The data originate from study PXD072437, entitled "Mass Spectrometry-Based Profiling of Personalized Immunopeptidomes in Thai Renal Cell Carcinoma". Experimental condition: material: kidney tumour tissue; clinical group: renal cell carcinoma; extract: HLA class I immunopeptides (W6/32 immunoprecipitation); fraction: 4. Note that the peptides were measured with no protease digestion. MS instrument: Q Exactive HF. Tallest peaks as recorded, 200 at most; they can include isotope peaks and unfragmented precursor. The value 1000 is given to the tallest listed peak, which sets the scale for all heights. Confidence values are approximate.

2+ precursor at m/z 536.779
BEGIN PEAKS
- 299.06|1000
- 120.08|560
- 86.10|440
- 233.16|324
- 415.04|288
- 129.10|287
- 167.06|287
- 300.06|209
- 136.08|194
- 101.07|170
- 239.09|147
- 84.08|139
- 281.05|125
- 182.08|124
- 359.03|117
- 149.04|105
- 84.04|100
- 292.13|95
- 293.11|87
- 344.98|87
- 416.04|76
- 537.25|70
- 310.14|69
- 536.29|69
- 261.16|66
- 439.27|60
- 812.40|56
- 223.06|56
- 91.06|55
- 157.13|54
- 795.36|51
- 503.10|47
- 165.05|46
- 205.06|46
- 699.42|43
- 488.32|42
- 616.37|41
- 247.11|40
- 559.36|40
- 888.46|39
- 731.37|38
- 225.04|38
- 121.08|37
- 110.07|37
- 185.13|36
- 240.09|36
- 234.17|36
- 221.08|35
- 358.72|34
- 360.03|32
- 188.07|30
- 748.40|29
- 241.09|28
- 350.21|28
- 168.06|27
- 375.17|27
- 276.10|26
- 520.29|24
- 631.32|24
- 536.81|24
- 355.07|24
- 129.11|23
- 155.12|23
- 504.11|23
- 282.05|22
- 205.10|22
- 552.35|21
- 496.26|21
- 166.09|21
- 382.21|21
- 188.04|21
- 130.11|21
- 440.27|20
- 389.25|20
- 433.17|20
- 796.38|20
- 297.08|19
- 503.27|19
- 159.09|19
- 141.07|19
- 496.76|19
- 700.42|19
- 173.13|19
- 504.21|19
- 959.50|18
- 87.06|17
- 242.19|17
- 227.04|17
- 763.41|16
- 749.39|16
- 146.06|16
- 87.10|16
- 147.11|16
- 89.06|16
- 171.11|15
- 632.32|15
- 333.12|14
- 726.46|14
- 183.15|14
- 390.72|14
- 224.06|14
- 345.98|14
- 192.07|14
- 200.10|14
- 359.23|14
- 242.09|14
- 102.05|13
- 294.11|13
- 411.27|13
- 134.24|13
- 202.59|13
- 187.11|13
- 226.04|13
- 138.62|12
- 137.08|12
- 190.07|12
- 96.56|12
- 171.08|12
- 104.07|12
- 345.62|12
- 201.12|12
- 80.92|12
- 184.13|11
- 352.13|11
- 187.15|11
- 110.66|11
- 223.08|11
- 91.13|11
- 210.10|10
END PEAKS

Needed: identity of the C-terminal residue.
That is tyrosine (Y).

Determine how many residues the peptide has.
Number of residues: 9.

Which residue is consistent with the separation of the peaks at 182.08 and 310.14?
The two peaks differ by 128.06; this matches glutamine (Q), residue mass 128.06.

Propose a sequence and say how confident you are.
FLKVAGM[Oxidation]QY, near certain

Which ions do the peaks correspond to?
84.04 [Q-NH3 immonium] | 84.08 [K-NH3 immonium] | 86.10 [L/I immonium] | 87.10 [L/I immonium isotope] | 101.07 [Q immonium] | 120.08 [F immonium] | 121.08 [F immonium isotope] | 136.08 [Y immonium] | 137.08 [Y immonium isotope] | 182.08 [y(1)] | 233.16 [a(2)] | 234.17 [a(2) isotope] | 261.16 [b(2)] | 276.10 [internal-AGM[Oxidation]] | 292.13 [y(2)-H2O] | 293.11 [y(2)-NH3] | 294.11 [y(2)-NH3 isotope] | 310.14 [y(2)] | 333.12 [internal-GM[Oxidation]Q] | 375.17 [internal-VAGM[Oxidation]] | 382.21 [b(7)++] | 389.25 [b(3)] | 488.32 [b(4)] | 559.36 [b(5)] | 616.37 [b(6)] | 699.42 [b(7)-CH4SO] | 700.42 [b(7)-CH4SO isotope] | 748.40 [y(7)-CH4SO] | 749.39 [y(7)-CH4SO isotope] | 763.41 [b(7)] | 795.36 [y(7)-NH3] | 796.38 [y(7)-NH3 isotope] | 812.40 [y(7)]

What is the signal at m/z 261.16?
m/z 261.16, ion b(2), the first 2 residues (FL), charge 1+.

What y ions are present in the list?
y1, y2 and y7.

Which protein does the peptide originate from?
Ras GTPase-activating protein 4 (RASA4, O43374), residues 355 to 363; number of other genes with the same peptide: 1.